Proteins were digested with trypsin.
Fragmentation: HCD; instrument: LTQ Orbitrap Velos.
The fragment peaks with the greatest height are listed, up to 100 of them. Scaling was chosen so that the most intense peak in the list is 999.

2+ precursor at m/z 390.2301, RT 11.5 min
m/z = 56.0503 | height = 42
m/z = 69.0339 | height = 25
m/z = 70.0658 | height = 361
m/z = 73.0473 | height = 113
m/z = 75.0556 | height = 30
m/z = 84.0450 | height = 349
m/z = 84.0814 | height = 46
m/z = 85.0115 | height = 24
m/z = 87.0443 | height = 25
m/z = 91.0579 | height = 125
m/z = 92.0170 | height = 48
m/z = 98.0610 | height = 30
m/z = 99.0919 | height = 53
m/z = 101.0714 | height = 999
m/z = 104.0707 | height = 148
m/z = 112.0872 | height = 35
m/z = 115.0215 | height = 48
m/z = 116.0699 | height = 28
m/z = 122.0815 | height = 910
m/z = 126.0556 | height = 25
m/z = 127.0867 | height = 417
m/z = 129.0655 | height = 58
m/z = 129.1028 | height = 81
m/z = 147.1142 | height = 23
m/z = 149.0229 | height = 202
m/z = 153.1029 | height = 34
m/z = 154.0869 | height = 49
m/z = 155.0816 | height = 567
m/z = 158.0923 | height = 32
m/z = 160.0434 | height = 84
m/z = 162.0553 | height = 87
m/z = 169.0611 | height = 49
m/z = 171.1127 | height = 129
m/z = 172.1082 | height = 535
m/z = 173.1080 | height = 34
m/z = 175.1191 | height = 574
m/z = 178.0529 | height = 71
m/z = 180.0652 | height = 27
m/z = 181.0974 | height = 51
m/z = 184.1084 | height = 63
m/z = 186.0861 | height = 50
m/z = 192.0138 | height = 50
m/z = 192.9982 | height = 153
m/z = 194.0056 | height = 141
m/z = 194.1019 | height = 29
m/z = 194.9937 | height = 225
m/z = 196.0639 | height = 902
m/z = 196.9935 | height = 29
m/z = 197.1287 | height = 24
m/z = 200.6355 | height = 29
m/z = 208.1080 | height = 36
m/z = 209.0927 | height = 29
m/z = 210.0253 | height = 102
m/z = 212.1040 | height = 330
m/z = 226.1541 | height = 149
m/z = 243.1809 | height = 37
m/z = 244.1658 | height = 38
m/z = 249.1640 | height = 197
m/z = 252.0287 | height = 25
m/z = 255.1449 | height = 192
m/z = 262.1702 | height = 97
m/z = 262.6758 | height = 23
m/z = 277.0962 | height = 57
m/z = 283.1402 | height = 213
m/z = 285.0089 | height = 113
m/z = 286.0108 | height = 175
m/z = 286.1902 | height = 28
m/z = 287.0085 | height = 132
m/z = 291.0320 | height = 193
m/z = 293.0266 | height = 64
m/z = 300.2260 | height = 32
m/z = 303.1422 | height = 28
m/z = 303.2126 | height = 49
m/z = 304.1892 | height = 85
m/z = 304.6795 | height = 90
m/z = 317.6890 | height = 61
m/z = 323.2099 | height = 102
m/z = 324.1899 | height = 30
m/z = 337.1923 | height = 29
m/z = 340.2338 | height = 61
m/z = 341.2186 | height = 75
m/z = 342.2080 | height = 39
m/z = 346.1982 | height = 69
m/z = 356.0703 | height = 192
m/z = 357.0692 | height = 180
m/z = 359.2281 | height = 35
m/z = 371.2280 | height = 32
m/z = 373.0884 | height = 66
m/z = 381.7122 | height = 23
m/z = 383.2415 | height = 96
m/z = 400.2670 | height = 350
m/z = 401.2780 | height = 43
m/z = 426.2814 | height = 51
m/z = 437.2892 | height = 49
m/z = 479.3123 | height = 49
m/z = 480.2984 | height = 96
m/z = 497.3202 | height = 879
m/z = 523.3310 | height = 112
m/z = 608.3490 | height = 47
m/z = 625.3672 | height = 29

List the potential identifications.
PGQPPKR
Confidence: fairly high, 95%
Alternative assignments: none

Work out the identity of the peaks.
y1+: 175.1191
y2+: 303.2126
y3+: 400.2670
y4+: 497.3202
y4++: 249.1640
b2+: 155.0816
b3+: 283.1402
y1-NH3+: 158.0923
y2-NH3+: 286.1902
y3-NH3+: 383.2415
y4-H2O+: 479.3123
y4-NH3+: 480.2984
y5-NH3+: 608.3490
y5-NH3++: 304.6795
a2+: 127.0867
a3+: 255.1449
int. PPK: 323.2099
imm. P: 70.0658
imm. Q-NH3: 84.0450
imm. K-NH3: 84.0814
imm. Q: 101.0714
imm. R-NH3: 112.0872

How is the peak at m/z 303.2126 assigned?
m/z 303.2126 is due to y2+, that is, the last 2 residues (KR), charge 1+.

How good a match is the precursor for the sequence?
The expected m/z is 390.2298, making the error +0.9 ppm.

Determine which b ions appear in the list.
b2 and b3.

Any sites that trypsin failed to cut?
The chain stayed uncut after K6, which makes 1.